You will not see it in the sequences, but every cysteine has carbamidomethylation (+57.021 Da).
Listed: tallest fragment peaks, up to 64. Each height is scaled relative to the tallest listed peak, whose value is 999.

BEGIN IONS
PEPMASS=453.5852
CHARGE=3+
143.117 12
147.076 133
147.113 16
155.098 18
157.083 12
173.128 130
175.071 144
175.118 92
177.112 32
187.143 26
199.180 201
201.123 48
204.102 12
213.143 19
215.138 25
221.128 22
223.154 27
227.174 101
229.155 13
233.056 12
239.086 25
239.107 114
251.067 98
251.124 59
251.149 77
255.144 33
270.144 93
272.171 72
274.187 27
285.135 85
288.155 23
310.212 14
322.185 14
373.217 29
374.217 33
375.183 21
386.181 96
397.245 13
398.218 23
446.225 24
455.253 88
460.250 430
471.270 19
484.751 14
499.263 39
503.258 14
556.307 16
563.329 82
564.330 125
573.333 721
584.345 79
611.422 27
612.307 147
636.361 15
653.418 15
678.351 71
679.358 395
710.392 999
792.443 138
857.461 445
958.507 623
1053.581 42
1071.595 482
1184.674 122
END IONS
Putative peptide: SSLLTFHLSTPR
Confidence in the match: 0.99
Modifications: none
Calculated monoisotopic mass: 1357.7354 Da
Precursor error: -1.2 ppm
Share of listed intensity explained: 75%
Protein match: Inhibin beta E chain (INHBE, P58166)
Protein positions: 106-117
Species: Homo sapiens
Observed mass: 1357.734 Da
Order taken from the database: none
Annotated peaks: 175.118 y1, 272.171 y2, 373.217 y3, 460.250 y4, 573.333 y5, 710.392 y6, 857.461 y7, 958.507 y8, 1071.595 y9, 1184.674 y10, 636.361 y11²⁺, 175.071 b2, 288.155 b3, 255.144 y2-NH3, 556.307 y5-NH3, 1053.581 y9-H2O, 270.144 b3-H2O, 147.076 a2, 173.128 int(SL-CO), 187.143 int(LT-CO), 199.180 int(LL-CO), 201.123 int(SL), 215.138 int(LT), 223.154 int(HL-CO), 227.174 int(LL), 251.149 int(HL), 285.135 int(FH), 386.181 int(TFH), 398.218 int(FHL), 499.263 int(LTFH)

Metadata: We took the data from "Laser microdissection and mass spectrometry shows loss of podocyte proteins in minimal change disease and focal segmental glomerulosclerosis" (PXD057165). The sample was taken from Homo sapiens. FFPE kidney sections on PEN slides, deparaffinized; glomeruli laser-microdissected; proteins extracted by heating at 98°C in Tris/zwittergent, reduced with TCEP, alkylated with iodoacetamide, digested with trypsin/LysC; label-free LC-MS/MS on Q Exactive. Experimental condition: material: kidney glomeruli (laser-microdissected, FFPE biopsy); clinical group: membranous nephropathy. Digestion enzyme: trypsin. Measurements were performed with Q Exactive as the instrument.